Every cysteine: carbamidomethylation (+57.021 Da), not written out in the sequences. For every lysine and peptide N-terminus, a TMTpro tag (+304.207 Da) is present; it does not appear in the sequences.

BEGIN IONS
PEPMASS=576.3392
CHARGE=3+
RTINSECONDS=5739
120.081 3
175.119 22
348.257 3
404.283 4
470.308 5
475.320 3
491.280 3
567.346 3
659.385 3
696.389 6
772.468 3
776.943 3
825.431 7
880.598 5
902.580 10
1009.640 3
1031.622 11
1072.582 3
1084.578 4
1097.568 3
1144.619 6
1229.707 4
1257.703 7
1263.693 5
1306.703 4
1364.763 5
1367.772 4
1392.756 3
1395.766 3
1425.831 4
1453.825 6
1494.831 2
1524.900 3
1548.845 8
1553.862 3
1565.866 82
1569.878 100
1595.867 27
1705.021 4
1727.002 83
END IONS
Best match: VYEELLAIPVVR with a sodium ion in place of a proton (+21.982 Da) (unlocalised)
Estimated confidence: 0.90
Species: Rattus norvegicus
Labelled peaks:
mz,ion
175.119,y1
470.308,y4
880.598,y8
1031.622,y9
404.283,b1
567.346,b2
696.389,b3
1144.619,b7
1257.703,b8
1453.825,b10
1306.703,y11-NH3
1229.707,a8
1425.831,a10
1727.002,precursor

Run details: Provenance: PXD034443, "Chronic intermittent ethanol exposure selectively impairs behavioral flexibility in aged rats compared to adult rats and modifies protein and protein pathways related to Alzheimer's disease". The biological source of the sample is Rattus norvegicus. Protein digestion was performed with trypsin. The peptides were measured on Q Exactive HF.